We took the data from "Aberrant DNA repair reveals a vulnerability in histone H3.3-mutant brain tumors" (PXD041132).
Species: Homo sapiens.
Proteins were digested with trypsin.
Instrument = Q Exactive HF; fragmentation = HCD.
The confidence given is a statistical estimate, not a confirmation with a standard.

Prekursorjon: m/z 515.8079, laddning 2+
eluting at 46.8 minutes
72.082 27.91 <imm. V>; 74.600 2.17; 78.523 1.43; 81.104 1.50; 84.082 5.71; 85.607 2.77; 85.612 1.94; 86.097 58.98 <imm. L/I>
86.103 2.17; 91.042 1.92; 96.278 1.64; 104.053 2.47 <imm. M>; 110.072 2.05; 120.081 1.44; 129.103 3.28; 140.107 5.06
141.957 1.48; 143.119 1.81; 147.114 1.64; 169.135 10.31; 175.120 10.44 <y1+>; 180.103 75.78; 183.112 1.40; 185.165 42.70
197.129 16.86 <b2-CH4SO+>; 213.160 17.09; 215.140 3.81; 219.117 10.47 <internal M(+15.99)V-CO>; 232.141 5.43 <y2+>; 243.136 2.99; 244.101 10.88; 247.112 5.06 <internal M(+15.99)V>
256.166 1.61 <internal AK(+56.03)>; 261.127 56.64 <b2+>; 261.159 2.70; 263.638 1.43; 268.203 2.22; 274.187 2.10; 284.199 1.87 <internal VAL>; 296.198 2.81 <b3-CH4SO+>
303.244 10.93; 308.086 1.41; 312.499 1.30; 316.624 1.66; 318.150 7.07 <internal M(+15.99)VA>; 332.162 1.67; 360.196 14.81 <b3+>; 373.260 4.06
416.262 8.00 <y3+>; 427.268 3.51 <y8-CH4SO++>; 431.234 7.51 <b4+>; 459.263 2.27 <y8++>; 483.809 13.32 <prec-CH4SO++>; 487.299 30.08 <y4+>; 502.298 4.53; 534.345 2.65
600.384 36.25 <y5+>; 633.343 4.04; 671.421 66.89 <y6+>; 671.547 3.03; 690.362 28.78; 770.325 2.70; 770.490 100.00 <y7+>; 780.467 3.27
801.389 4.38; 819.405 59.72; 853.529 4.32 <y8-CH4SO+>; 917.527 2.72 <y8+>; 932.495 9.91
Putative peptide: LM(+15.99)VALAK(+56.03)GR (prob. 0.90)
Error: +0.7 ppm
Share of listed intensity explained: 58%
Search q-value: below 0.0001
Observed mass: 1029.601 Da
Order not fixed by the main ion series: none